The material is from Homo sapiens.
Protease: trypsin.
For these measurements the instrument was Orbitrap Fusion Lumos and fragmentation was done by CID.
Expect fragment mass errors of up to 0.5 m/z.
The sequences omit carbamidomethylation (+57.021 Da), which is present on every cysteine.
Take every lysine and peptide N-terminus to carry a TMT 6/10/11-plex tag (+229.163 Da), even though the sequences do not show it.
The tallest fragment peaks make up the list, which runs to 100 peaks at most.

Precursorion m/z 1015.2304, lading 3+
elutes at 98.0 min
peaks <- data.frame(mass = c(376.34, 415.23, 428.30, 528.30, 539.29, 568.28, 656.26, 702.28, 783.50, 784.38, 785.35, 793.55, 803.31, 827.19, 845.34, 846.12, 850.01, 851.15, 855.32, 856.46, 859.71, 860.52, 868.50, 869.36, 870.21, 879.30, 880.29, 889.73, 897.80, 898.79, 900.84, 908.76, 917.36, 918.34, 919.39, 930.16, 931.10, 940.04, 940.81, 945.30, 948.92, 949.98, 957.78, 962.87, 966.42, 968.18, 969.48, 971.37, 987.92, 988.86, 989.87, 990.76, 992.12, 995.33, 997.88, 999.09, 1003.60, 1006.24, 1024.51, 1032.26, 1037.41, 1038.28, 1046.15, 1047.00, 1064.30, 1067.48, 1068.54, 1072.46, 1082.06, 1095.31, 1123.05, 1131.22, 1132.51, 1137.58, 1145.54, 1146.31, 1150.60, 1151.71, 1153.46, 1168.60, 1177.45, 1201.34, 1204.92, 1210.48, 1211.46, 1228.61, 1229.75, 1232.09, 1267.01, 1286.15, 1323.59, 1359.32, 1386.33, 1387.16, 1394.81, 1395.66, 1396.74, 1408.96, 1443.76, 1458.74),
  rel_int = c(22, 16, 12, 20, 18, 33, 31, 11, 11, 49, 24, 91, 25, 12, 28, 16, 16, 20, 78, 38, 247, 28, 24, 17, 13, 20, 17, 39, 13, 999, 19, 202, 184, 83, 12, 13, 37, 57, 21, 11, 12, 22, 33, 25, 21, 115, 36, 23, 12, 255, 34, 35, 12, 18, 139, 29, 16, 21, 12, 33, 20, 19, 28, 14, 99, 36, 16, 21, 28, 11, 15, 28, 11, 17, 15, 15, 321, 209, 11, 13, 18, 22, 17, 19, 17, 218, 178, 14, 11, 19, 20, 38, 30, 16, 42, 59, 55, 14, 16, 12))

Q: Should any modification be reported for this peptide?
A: Yes, it bears phosphorylation on T9.

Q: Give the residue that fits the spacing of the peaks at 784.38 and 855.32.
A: With a residue mass of 71.04, alanine (A) matches the gap of 70.94.

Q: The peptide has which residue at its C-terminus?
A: Lysine [K].

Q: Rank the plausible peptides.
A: ANLQQAIVT(ph)PLKPVDNTYYK
ID confidence: very high, 99%

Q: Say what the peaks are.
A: 528.30 [b3]; 656.26 [b4]; 784.38 [b5]; 793.55 [y9++]; 803.31 [y4]; 855.32 [b6]; 856.46 [b6 13C]; 859.71 [b12-H3PO4++]; 898.79 [y11++]; 908.76 [b12++]; 917.36 [y5]; 918.34 [y5 13C]; 940.04 [y12-H3PO4++]; 957.78 [b14-H3PO4++]; 988.86 [y12++]; 997.88 [b14-H2O++ or b14-NH3++]; 1032.26 [y6]; 1046.15 [y14-H3PO4++]; 1064.30 [b15++]; 1067.48 [b8]; 1068.54 [b8 13C]; 1150.60 [b9-H3PO4]; 1151.71 [b9-H3PO4 13C]; 1228.61 [y8]; 1229.75 [y8 13C]

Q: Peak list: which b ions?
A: b3, b4, b5, b6, b8, b12 and b15.

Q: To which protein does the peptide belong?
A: Targeting protein for Xklp2 (TPX2, Q9ULW0), residues 64 to 83.